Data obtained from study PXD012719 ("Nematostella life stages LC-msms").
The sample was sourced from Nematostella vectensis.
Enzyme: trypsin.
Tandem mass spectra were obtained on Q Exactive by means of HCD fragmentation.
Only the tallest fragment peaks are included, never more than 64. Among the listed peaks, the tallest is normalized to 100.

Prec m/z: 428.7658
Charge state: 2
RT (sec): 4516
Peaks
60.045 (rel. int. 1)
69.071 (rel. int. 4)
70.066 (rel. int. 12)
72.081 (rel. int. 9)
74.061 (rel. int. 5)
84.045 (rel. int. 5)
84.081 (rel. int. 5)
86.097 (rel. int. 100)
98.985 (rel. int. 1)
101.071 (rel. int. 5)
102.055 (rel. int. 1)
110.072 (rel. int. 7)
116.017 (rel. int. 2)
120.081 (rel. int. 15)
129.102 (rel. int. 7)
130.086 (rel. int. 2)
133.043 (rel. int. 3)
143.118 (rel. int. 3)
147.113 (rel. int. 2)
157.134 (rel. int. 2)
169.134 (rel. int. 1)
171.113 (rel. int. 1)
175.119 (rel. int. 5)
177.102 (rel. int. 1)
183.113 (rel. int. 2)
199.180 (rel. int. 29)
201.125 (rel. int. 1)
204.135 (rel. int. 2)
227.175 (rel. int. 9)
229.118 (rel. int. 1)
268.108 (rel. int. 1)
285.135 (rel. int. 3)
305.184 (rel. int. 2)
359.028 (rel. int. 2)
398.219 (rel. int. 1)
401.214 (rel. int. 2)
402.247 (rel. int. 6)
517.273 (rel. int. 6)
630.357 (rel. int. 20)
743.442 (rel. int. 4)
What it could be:
* ILLDNLR (prob. 0.98)
Elemental formula: C38H69N11O11
Monoisotopic mass: 855.5178 Da
Precursor error: -0.9 ppm
Measured neutral mass: 855.517 Da
Fragment annotation: immonium L/I 86.097, y1 175.119, a2 199.180, internal LD-CO 201.125, b2 227.175, internal LD 229.118, y3 402.247, y4 517.273, y5 630.357, y6 743.442